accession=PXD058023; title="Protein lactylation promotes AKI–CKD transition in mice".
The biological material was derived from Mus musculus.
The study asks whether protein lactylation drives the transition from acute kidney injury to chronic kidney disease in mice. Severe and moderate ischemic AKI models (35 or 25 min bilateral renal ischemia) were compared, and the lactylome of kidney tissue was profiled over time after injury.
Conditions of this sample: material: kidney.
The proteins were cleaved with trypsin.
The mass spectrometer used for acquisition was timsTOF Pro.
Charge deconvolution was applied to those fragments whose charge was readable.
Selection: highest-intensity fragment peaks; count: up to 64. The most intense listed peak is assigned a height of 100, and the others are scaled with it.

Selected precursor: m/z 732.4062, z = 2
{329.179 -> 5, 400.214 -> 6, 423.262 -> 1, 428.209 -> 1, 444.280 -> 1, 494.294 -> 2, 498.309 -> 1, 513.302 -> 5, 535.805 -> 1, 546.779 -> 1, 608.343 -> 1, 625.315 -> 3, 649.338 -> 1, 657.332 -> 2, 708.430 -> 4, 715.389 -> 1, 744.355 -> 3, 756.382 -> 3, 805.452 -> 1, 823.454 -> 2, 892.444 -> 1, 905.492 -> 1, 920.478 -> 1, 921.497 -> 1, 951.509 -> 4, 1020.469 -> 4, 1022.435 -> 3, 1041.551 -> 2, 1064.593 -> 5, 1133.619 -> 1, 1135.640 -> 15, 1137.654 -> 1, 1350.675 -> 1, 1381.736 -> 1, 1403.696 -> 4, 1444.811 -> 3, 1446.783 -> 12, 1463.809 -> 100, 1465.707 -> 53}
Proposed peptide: K[Lactyl]QALQDTLALYK (confidence 90%)
Mods: lactylation on K1
Intensity explained: 60%
Bonds covered: 7 of 11
Protein match: Spectrin beta chain, non-erythrocytic 1 (Sptbn1, Q62261)
Protein's organism: Mus musculus
Precursor neutral mass: 1462.798 Da
Ions assigned: 1463.809 = prec, 1135.640 = y10, 400.214 = b3, 513.302 = b4, 1064.593 = y9, 329.179 = b2, 708.430 = y6, 951.509 = y8, 756.382 = b6, 823.454 = y7, 494.294 = y4, 1041.551 = b9, 428.209 = int ALQD, 805.452 = y7-H2O, 423.262 = y3